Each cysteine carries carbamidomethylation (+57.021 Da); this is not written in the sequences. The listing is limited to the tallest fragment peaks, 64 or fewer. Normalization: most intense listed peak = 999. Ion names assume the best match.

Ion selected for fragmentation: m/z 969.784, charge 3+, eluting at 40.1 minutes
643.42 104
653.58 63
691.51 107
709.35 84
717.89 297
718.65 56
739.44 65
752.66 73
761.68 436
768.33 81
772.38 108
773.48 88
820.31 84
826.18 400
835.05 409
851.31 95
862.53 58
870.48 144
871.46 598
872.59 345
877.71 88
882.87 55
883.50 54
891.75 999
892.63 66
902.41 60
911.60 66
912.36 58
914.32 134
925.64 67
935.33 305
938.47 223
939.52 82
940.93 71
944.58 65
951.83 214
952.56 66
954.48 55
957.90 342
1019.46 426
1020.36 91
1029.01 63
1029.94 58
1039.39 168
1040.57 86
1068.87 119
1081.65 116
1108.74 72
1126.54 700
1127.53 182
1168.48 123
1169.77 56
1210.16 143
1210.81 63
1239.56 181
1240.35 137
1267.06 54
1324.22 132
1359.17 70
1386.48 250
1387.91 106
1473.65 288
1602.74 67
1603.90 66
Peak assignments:
b5: 643.42
b11++: 653.58
y6: 691.51
b12++: 717.89
b13++: 761.68
b6: 772.38
b14++: 835.05
y7: 851.31
y15++: 870.48
b7: 871.46
b7 isotope: 872.59
b15++: 891.75
y16++: 914.32
b16++: 935.33
y8: 938.47
y8 isotope: 939.52
y18++: 1019.46
b18++: 1029.01
y9: 1039.39
y9 isotope: 1040.57
y19++: 1068.87
b9: 1081.65
y10: 1126.54
y10 isotope: 1127.53
b10: 1168.48
b21++: 1210.16
y11: 1239.56
b22++: 1267.06
y12: 1386.48
y13: 1473.65
y14: 1602.74
y14 isotope: 1603.90
Candidates, best first:
  WANRDEVPLSHESFISTSCSDNLSR (99%)
Modifications: only the fixed ones
Matched intensity: 71%
Bonds covered: 16 of 24
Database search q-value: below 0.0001
Measured neutral mass: 2906.330 Da
Stretches of unproven order: W1-D5, P8-L9, S20-D21, L23-R25

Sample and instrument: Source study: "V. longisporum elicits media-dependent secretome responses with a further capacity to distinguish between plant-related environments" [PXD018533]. organism=Verticillium longisporum. Sample details: strain: Vl43; material: culture supernatant (exoproteome); medium: simulated xylem medium; time: 4 days in test medium after 4 days pre-culture. Protein cleavage by trypsin. MS/MS on LTQ Orbitrap Velos, fragmentation by CID. The fragment scans are low resolution (about ±0.5 m/z).